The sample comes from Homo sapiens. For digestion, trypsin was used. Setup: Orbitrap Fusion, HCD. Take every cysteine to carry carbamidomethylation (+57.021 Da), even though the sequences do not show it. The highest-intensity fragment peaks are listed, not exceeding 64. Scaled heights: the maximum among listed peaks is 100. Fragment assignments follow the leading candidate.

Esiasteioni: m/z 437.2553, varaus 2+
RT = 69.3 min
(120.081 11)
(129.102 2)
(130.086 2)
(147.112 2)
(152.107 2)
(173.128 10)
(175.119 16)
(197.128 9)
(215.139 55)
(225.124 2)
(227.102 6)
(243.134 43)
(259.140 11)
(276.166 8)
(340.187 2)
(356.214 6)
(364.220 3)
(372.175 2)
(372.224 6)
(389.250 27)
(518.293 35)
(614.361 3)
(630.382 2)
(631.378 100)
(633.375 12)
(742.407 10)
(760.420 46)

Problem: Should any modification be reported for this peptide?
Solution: No.

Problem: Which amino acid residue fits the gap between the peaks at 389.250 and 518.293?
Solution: The gap equals 129.043 and corresponds to glutamate (E), which has a residue mass of 129.043.

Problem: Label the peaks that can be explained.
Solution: 175.119 (y1 +R), 276.166 (y2 +T), 389.250 (y3 +L), 518.293 (y4 +E), 631.378 (y5 +L), 760.420 (y6 +E), 243.134 (b2 +LE), 356.214 (b3 +L), 259.140 (y2-NH3), 372.224 (y3-NH3), 742.407 (y6-H2O), 225.124 (b2-H2O), 215.139 (a2), 372.175 (internal ELE)

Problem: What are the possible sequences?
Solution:
1. LELELTR 0.99

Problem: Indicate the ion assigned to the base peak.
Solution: m/z 631.378 is identified as y5, representing the last 5 residues (LELTR), charge 1+.